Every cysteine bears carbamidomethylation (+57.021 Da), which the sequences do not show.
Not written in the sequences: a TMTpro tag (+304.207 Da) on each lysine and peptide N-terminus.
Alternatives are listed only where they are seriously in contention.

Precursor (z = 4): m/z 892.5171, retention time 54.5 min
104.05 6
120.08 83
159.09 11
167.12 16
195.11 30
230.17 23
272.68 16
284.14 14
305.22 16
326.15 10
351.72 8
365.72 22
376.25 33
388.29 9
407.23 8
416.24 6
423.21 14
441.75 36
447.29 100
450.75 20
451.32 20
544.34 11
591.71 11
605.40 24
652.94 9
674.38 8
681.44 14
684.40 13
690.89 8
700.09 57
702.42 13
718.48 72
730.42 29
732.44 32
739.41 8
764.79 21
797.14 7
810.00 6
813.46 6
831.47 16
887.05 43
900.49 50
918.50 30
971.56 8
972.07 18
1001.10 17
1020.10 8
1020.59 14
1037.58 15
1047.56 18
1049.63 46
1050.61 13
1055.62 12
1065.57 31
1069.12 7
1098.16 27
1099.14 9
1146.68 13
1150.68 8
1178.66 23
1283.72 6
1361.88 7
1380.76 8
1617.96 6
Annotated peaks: b2 (447.29) | imm(F) (120.08) | y4 (718.48) | y16 3+ (700.09) | b6-H2O (900.49) | y16 2+ (1049.63) | y13 2+ (887.05) | b1 (376.25) | y17 3+ (732.44) | b7 (1065.57) | int PP (195.11) | b6 (918.50) | b4 (730.42) | y17 2+ (1098.16) | b8 (1178.66) | y18 3+ (764.79) | y1 (451.32) | b7-H2O (1047.56) | y15 2+ (1001.10) | int PP-CO (167.12) | b5 (831.47) | whole tag (305.22) | a7 (1037.58) | y8 2+ (681.44) | int PW (284.14) | int PPPM (423.21) | y18 2+ (1146.68) | imm(W) (159.09) | b3 (544.34) | y13 3+ (591.71) | int PPM (326.15) | y7 2+ (652.94) | y8 (1361.88) | y19 3+ (797.14) | b5-H2O (813.46) | imm(M) (104.05)
Top hit: AAPWTSFLPPPPPMPGSGLGPGKPGLK
Estimated confidence: very strong, 99%
Modifications: only the fixed ones; Intensity explained: 73%; Bonds covered: 17 of 26; Neutral mass: 3566.039 Da; Order not fixed by the main ion series: P13-M14, P15-L19, P21-K23, P24-L26

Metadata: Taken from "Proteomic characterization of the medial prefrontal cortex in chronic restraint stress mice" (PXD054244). The sample analysed here came from Mus musculus. Sample details: material: medial prefrontal cortex. The peptides come from proteins digested with trypsin. The data come from Orbitrap Fusion Lumos.